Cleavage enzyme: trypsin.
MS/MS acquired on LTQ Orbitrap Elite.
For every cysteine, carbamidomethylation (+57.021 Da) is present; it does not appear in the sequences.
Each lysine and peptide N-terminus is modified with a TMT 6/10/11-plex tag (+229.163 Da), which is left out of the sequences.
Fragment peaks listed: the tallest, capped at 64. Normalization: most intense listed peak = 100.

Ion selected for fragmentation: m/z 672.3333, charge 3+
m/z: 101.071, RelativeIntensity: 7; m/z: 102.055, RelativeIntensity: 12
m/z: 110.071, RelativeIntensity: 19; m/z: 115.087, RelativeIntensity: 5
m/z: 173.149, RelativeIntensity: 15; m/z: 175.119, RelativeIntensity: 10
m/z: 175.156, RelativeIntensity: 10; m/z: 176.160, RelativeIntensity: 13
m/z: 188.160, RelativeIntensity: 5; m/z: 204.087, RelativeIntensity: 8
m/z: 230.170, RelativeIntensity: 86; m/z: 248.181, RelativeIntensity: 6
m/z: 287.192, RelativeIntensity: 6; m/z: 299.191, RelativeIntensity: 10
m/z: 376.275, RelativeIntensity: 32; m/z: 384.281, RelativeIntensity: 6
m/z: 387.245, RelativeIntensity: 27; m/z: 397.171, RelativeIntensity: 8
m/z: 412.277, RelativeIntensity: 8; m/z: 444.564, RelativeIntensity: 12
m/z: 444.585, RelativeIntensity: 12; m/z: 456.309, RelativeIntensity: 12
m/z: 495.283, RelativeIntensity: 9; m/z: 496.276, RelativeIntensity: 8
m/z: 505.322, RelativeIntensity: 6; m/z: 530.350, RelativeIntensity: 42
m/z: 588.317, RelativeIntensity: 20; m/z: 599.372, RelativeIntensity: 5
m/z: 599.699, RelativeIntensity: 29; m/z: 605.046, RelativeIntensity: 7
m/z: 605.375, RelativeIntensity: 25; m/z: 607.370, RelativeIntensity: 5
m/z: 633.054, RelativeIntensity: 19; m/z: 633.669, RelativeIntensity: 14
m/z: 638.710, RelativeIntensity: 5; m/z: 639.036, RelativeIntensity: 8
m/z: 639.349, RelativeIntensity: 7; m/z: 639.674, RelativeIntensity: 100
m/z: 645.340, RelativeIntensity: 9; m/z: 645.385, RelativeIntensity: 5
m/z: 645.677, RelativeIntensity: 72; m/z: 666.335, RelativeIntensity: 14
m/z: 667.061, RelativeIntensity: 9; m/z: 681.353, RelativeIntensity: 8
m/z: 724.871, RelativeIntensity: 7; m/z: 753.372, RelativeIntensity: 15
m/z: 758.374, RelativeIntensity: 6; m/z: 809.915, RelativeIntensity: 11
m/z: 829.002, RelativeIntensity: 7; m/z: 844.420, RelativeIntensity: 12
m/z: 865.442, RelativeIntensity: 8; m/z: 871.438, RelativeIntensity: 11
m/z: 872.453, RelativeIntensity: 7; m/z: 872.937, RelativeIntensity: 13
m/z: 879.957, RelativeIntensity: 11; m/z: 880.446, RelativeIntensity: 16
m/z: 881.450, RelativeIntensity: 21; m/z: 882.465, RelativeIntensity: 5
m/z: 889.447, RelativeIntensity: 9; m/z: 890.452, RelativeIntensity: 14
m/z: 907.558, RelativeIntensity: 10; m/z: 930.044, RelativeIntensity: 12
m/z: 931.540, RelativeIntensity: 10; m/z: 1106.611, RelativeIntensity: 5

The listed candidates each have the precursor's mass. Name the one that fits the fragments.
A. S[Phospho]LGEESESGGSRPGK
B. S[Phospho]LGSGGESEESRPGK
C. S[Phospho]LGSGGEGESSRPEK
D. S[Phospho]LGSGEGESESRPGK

Choice D (S[Phospho]LGSGEGESESRPGK). Counting the matched b and y ions gives 7 for A, 8 for B, 7 for C and 10 for D.

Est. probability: 98%
Fragment matches:
102.055 immonium E
230.170 tag ion
376.275 y1
387.245 y5++
397.171 b1
412.277 b2-H3PO4
495.283 y7++
530.350 y3
588.317 y9++
639.674 precursor-H3PO4+++
666.335 precursor-H2O+++
681.353 y11++
724.871 y12++
753.372 y13++
809.915 y14++